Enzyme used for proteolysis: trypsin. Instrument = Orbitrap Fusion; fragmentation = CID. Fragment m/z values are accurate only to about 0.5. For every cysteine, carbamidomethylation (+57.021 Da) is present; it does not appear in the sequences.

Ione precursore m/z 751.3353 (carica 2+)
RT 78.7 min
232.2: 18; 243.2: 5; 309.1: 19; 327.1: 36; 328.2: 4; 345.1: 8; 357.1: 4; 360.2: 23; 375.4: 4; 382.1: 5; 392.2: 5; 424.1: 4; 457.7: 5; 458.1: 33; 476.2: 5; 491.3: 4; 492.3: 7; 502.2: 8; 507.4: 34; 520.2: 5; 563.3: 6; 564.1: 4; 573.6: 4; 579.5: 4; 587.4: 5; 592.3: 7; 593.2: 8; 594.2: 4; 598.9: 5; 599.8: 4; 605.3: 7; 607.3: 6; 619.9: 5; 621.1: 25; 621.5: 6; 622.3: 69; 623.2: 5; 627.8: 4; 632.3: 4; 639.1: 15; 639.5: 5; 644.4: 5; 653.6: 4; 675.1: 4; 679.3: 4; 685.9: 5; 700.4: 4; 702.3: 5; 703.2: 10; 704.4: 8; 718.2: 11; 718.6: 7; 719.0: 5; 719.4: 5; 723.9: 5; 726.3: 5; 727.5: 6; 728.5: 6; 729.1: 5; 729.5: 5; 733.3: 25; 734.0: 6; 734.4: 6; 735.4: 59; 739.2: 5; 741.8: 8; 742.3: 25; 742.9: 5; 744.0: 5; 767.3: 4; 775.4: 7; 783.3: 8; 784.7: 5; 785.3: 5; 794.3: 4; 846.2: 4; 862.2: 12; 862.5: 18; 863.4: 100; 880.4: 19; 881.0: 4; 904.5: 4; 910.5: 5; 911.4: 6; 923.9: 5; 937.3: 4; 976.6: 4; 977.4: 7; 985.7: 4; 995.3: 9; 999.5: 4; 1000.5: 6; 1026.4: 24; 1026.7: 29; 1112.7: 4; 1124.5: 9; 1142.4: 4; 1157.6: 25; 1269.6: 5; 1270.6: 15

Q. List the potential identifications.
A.
1. ESQMYQLDFQGR 0.99

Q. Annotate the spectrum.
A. {"y7": 863.4, "y5": 622.3, "y6": 735.4, "b3-H2O": 327.1, "y4": 507.4, "b4-H2O": 458.1, "y8": 1026.7, "b5-H2O": 621.1, "y9": 1157.6, "p-H2O++": 742.3, "y3": 360.2, "b7": 880.4, "b7-H2O": 862.5, "y2": 232.2, "b10": 1270.6, "b5": 639.1, "b9-H2O": 1124.5, "b8": 995.3, "b3": 345.1, "b8-H2O": 977.4, "y5-NH3": 605.3, "b4": 476.2, "y5 iso1": 623.2, "b6": 767.3}

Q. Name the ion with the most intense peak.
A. m/z 863.4 is due to y7, that is, the last 7 residues (QLDFQGR), charge 1+.

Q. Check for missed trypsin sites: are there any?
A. Count: 0.

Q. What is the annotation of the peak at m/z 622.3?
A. The ion at m/z 622.3 is y5, corresponding to the last 5 residues (DFQGR), charge 1+.

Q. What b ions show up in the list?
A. b3, b4, b5, b6, b7, b8 and b10.